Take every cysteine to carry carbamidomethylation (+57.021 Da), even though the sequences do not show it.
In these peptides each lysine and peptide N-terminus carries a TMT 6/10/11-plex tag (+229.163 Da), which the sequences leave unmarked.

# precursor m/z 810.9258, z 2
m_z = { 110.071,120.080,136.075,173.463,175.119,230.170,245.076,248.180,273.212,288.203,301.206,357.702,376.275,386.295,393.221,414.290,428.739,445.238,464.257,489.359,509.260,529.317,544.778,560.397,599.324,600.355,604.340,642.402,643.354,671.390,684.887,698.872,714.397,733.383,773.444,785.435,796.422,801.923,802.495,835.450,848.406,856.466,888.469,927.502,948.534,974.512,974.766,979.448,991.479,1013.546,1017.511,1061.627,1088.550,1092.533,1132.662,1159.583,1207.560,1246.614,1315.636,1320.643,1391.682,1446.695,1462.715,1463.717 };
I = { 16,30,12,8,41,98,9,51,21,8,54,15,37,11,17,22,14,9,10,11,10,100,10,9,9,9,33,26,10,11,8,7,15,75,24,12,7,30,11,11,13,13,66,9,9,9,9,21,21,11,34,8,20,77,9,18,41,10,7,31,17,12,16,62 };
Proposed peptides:
  AIDLMDEAASSLR, firm, 99%
Monoisotopic mass: 1619.8392 Da
Precursor mass error: -1.3 ppm
Matched intensity: 61%
Bonds covered: 12 of 12
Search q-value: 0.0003
Protein match: Putative heat shock protein (CTHT_0058070, G0SCQ6)
Measured neutral mass: 1619.837 Da
Peak labels: 175.119 y(1); 230.170 cleaved tag; 245.076 int. DE; 273.212 a(1); 288.203 y(2); 301.206 b(1); 386.295 a(2); 414.290 b(2); 445.238 y(4)-NH3; 529.317 b(3); 604.340 y(6); 642.402 b(4); 733.383 y(7); 773.444 b(5); 801.923 prec-H2O(2+); 848.406 y(8); 888.469 b(6); 979.448 y(9); 1017.511 b(7); 1088.550 b(8); 1092.533 y(10); 1159.583 b(9); 1207.560 y(11); 1246.614 b(10); 1315.636 b(11)-H2O; 1320.643 y(12)

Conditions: The sample analysed here came from Thermochaetoides thermophila. Sample details: strain: CGMCC 3.17990; material: mycelium; medium: CCM medium; time: 3 days growth; temperature: 30, 50 and 55 °C mixed in one TMT set; fraction: 13. The peptides come from proteins digested with trypsin. Mass spectrometer Q Exactive Plus, fragmentation HCD.